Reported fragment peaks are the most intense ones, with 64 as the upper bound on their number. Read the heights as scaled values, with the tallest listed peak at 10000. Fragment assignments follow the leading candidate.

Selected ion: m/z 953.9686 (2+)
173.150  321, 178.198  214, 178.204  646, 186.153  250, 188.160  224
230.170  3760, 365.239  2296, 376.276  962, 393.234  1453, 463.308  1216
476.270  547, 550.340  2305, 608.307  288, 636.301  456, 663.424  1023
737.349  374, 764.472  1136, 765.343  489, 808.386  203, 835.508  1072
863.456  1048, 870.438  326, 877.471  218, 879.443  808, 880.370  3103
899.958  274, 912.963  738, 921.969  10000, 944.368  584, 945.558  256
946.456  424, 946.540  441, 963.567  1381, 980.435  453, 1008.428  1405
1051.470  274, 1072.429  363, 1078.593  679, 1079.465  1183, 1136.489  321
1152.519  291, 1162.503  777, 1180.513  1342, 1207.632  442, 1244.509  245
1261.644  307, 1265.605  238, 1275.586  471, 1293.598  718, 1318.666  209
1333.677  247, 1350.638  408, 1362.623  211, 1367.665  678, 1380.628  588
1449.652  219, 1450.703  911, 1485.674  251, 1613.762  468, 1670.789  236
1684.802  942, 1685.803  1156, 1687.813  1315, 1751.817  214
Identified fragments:
precursor-CH4SO++	921.969
whole tag	230.170
b5-CH4SO+	880.370
y3+	550.340
a1+	365.239
b1+	393.234
b6-CH4SO+	1008.428
y7+	963.567
b8-CH4SO+	1180.513
y2+	463.308
b7-CH4SO+	1079.465
y5+	764.472
y6+	835.508
y4+	663.424
y1+	376.276
y11-CH4SO+	1450.703
b9-CH4SO+	1293.598
y8+	1078.593
y10+	1367.665
b10-CH4SO+	1380.628
b5+	944.368
b2-CH4SO+	476.270
b4-CH4SO+	765.343
b3-CH4SO+	636.301
y9+	1207.632
y7-NH3+	946.540
y10-NH3+	1350.638
b6+	1072.429
y7-H2O+	945.558
b8+	1244.509
Ranking:
#1 [TMT6plex]-YM[Oxidation]C[Carbamidomethyl]EN[Deamidated]QATISSK[TMT6plex]: 0.99
PTMs: a TMT 6/10/11-plex tag on the N-terminus, oxidation on M2, carbamidomethylation on C3, deamidation on N5 and a TMT 6/10/11-plex tag on K12
Molecular formula: C74[13C]8H133N17[15N]2O28S2
Calculated mass: 1905.9218 Da
Error: +0.4 ppm
Explained intensity: 73%
Backbone bonds with an ion: 11 of 11
Precursor neutral mass: 1905.923 Da

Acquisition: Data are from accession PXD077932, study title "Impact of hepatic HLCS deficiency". In terms of species, the sample is from Mus musculus. The sample: run type: fraction series; material: liver; genotype: Hlcs floxed; time: 24 h fasted; tmt mix: eGFP-injected control and iCre-injected Hlcs liver knockout; fraction: 16. The digest was prepared with trypsin. The peptide ions were fragmented by HCD; the mass spectrometer was Orbitrap Fusion Lumos.